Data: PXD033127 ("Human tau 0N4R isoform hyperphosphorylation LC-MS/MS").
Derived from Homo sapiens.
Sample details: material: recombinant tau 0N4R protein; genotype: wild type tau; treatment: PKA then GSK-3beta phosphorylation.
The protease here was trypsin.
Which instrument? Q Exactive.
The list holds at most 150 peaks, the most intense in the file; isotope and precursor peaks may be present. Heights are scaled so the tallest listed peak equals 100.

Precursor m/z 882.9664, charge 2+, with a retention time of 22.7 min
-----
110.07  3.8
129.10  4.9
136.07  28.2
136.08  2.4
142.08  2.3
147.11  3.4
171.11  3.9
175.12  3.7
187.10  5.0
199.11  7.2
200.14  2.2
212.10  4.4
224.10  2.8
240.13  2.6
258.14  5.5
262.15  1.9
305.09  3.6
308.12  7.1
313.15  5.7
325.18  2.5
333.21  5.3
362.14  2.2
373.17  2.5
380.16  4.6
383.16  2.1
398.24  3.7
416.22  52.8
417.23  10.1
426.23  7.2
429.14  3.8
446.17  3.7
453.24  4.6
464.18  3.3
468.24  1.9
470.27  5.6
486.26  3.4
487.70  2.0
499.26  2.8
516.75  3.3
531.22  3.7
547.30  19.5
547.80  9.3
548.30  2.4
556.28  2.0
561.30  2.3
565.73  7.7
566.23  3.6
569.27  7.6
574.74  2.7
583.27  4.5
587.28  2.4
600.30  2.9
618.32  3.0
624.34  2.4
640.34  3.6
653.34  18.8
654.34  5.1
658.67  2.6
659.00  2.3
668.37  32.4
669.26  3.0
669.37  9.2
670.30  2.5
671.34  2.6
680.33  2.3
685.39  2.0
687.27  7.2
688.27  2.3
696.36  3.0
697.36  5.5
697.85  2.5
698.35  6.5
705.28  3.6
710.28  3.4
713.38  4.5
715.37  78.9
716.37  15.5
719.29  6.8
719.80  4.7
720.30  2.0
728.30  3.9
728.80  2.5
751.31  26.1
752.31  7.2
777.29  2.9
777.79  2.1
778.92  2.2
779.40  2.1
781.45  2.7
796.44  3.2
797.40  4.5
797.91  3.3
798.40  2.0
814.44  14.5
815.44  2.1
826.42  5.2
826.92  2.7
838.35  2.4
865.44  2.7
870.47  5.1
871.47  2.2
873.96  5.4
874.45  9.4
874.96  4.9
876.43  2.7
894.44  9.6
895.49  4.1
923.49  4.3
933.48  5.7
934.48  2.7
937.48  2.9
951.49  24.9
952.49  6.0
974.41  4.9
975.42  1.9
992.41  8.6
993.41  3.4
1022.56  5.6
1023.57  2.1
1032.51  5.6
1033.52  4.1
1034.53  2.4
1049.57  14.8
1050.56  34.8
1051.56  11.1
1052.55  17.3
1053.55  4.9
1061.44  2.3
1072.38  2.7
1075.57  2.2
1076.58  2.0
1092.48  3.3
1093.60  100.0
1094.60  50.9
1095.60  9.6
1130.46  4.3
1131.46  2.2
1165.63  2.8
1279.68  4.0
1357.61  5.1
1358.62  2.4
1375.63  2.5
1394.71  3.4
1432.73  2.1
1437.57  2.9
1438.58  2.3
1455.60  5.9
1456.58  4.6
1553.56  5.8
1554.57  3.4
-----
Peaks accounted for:
y1: 147.11
y2: 333.21
y5: 561.30
y6: 618.32
y7: 715.37
y10: 1052.55
y11: 1165.63
y12: 1279.68
y12(2+): 640.34
y13: 1394.71
y13(2+): 697.85
y16(2+): 826.42
b2: 171.11
b3: 258.14
b5: 486.26
b6: 600.30
b7: 713.38
b8: 814.44
b9: 951.49
b10: 1050.56
b15: 1432.73
y7-NH3: 698.35
b3-H2O: 240.13
b5-H2O: 468.24
b6-NH3: 583.27
b7-NH3: 696.36
b8-NH3: 797.40
b9-H2O: 933.48
a7: 685.39
a10: 1022.56
parent-H2O(2+): 873.96
parent-NH3(2+): 874.45
PGG internal: 212.10
GSLD internal: 373.17
PGGGNK[Carboxymethyl] internal: 569.27
imm. H: 110.07
y7 isotope: 716.37
b8-NH3 isotope: 798.40
b8 isotope: 815.44
y16(2+) isotope: 826.92
parent-NH3(2+) isotope: 874.96
b9-H2O isotope: 934.48
b9 isotope: 952.49
b10 isotope: 1051.56
y10 isotope: 1053.55
Call: IGSLDNITHVPGGGNK[Carboxymethyl]K
How sure: 0.75
Next best: something else 0.25